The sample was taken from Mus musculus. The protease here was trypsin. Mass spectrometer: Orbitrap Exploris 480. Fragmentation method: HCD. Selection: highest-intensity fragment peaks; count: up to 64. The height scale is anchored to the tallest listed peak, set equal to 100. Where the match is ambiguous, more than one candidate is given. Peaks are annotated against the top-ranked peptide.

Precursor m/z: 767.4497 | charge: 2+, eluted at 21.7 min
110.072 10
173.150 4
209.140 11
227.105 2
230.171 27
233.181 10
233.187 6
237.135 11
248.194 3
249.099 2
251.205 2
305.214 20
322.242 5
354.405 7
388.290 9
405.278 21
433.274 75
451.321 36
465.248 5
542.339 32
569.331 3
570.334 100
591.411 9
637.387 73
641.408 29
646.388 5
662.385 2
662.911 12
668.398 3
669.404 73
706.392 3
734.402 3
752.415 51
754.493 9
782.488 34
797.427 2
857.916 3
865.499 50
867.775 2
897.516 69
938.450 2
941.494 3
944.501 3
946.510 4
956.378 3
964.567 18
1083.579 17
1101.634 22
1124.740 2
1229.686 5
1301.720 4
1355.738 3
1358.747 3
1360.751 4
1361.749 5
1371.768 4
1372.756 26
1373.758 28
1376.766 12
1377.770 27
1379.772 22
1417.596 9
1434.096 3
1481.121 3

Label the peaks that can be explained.
451.321 is y1 +K(tmtpro); 637.387 is y3 +GE; 752.415 is y4 +D; 865.499 is y5 +I; 964.567 is y6 +V; 1101.634 is y7 +H; 433.274 is b1 +(tmtpro)-Q; 570.334 is b2 +H; 669.404 is b3 +V; 782.488 is b4 +I; 897.516 is b5 +D; 1083.579 is b7 +GE; 734.402 is y4-H2O; 405.278 is a1; 542.339 is a2; 641.408 is a3; 754.493 is a4; 209.140 is int. HV-CO; 237.135 is int. HV; 465.248 is int. HVID; 110.072 is imm. H; 305.214 is whole tag

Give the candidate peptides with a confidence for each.
(tmtpro)-QHVIDGEK(tmtpro) 0.99